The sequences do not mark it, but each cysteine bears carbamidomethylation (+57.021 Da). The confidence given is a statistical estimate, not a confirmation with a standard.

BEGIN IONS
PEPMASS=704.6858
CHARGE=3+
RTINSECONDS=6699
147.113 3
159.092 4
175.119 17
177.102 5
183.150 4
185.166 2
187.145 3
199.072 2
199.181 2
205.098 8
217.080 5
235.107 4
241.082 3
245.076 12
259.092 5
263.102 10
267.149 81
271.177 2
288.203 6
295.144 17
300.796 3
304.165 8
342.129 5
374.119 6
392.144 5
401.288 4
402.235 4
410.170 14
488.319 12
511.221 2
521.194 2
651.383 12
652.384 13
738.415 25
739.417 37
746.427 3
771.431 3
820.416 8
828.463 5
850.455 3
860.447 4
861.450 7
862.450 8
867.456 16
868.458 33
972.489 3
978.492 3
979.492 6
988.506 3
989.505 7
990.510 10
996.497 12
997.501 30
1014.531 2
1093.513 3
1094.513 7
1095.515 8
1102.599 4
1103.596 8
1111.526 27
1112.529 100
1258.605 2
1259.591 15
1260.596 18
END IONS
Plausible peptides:
1. EETLPLGDGWWGPGSKPSAK, 0.90
Modifications: none
Formula: C96H142N24O30
Calculated mass: 2111.0324 Da
Error: +1.5 ppm
Matched intensity: 15%
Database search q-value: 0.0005
Peak assignments: [(147.11, "y1+"), (159.09, "imm(W)"), (241.08, "b2-H2O+"), (259.09, "b2+"), (342.13, "b3-H2O+"), (402.24, "y4+"), (771.43, "y8+"), (820.42, "y16++"), (828.46, "y9+"), (868.46, "y17-NH3++"), (997.50, "y10-NH3+"), (1014.53, "y10+")]
Probably co-isolated: FFDEESYSLLR (2+), giving y1+ 175.12, y2+ 288.20, b2+ 295.14, y3+ 401.29, b3+ 410.17, y4+ 488.32, y5+ 651.38, y6+ 738.42, y7+ 867.46, y8+ 996.50, y9+ 1111.53

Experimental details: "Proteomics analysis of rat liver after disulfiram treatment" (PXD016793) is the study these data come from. The biological material was derived from Rattus norvegicus. Experimental condition: strain: Sprague-Dawley; material: liver; treatment: none (standard diet alone); dose: 0 mg/kg body weight; medium: standard diet; time: 12 weeks. Peptides were produced with trypsin as the protease. Instrument used: Q Exactive. Fragmentation used: HCD.